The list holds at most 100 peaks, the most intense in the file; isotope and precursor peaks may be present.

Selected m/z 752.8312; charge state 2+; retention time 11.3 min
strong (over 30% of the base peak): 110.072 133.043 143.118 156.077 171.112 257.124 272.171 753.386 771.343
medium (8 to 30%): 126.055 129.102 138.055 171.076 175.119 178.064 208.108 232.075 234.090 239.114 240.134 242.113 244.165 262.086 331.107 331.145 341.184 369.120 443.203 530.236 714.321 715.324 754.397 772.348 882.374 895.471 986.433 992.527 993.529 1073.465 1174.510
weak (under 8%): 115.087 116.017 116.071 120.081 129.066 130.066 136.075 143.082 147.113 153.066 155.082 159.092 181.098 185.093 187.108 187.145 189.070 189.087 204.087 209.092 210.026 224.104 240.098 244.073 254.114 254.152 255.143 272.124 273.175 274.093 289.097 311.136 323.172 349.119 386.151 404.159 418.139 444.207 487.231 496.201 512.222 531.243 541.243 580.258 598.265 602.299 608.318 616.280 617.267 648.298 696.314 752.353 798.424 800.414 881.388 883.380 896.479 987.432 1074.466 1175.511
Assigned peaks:
* 156.077 = y1+ +H
* 257.124 = y2+ +T
* 443.203 = y3+ +W
* 530.236 = y4+ +S
* 617.267 = y5+ +S
* 714.321 = y6+ +P
* 771.343 = y7+ +G
* 986.433 = y9+ +SQ
* 1073.465 = y10+ +S
* 1174.510 = y11+ +T
* 171.112 = b2+ +VA
* 331.145 = b3+ +C[Carbamidomethyl]
* 239.114 = y2-H2O+
* 512.222 = y4-H2O+
* 696.314 = y6-H2O+
* 881.388 = y8-H2O+
* 882.374 = y8-NH3+
* 143.118 = a2+
* 155.082 = int. GP
* 171.076 = int. TS-H2O
* 185.093 = int. PS
* 189.087 = int. TS
* 224.104 = int. GPS-H2O
* 232.075 = int. AC[Carbamidomethyl]
* 234.090 = int. C[Carbamidomethyl]T-CO
* 242.113 = int. GPS
* 244.073 = int. C[Carbamidomethyl]T-H2O
* 254.114 = int. PSS-H2O
* 262.086 = int. C[Carbamidomethyl]T
* 272.124 = int. PSS
* 331.107 = int. C[Carbamidomethyl]TS-H2O
* 349.119 = int. C[Carbamidomethyl]TS
* 110.072 = immonium H
* 133.043 = immonium C(cam)
* 159.092 = immonium W
* 444.207 = y3+ isotope
* 531.243 = y4+ isotope
* 715.324 = y6+ isotope
* 772.348 = y7+ isotope
* 883.380 = y8-NH3+ isotope
* 987.432 = y9+ isotope
* 1074.466 = y10+ isotope
* 1175.511 = y11+ isotope
Match: VAC[Carbamidomethyl]TSSQGPSSWTH (prob. 99%)
Molecular formula: C62H93N19O23S
Error: +4.4 ppm
Cleavages seen: 11 of 13
Taxon: Homo sapiens
Observed mass: 1503.648 Da
Termini: one end was not made by the enzyme
Order taken from the database: V1-A2, S6-Q7

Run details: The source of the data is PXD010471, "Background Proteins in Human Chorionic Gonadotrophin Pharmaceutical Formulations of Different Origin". In terms of species, the sample is from Homo sapiens. The sample was digested using trypsin. Spectra were recorded on Q Exactive using HCD fragmentation.